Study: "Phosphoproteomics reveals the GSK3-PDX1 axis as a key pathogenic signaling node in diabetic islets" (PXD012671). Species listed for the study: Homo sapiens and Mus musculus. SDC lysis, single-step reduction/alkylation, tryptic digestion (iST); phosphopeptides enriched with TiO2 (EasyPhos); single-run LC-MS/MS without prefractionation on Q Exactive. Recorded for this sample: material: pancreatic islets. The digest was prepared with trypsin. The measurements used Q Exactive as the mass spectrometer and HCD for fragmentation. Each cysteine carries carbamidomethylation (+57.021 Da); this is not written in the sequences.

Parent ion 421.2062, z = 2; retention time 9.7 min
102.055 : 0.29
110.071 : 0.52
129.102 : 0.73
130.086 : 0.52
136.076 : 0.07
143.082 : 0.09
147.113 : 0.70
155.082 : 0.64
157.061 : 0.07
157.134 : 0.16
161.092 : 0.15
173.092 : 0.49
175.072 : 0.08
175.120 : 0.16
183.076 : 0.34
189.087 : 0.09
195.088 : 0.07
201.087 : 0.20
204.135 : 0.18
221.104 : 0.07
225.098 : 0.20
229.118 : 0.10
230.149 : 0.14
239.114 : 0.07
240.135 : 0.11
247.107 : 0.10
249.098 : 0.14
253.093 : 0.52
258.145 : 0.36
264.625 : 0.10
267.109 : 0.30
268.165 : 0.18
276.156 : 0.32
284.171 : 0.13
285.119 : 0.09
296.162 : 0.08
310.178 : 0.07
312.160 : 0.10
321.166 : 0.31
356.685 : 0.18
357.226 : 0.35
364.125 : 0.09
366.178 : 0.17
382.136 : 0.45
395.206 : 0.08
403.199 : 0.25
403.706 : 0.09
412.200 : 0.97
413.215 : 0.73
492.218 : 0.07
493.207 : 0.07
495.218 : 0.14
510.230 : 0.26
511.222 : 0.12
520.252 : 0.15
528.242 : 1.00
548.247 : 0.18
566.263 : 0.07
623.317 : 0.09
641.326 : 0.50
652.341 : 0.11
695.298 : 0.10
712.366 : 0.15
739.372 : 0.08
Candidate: EAIDHEK
Confidence: 98%
Modifications: none; Theoretical neutral mass: 840.3977 Da; Intensity explained: 74%; Backbone bonds with an ion: 6 of 6; Neutral mass: 840.398 Da; Order taken from the database: none
Peaks accounted for: 147.113: y1+, 276.156: y2+, 413.215: y3+, 528.242: y4+, 264.625: y4++, 641.326: y5+, 321.166: y5++, 712.366: y6+, 356.685: y6++, 201.087: b2+, 695.298: b6+, 129.102: y1-H2O+, 130.086: y1-NH3+, 258.145: y2-H2O+, 395.206: y3-H2O+, 510.230: y4-H2O+, 623.317: y5-H2O+, 312.160: y5-H2O++, 183.076: b2-H2O+, 296.162: b3-H2O+, 548.247: b5-H2O+, 102.055: a1+, 173.092: a2+, 412.200: p-H2O++, 225.098: DH-CO internal, 229.118: ID internal, 239.114: HE-CO internal, 249.098: HE-H2O internal, 253.093: DH internal, 267.109: HE internal, 364.125: DHE-H2O internal, 366.178: IDH internal, 382.136: DHE internal, 495.218: IDHE internal, 110.071: immonium H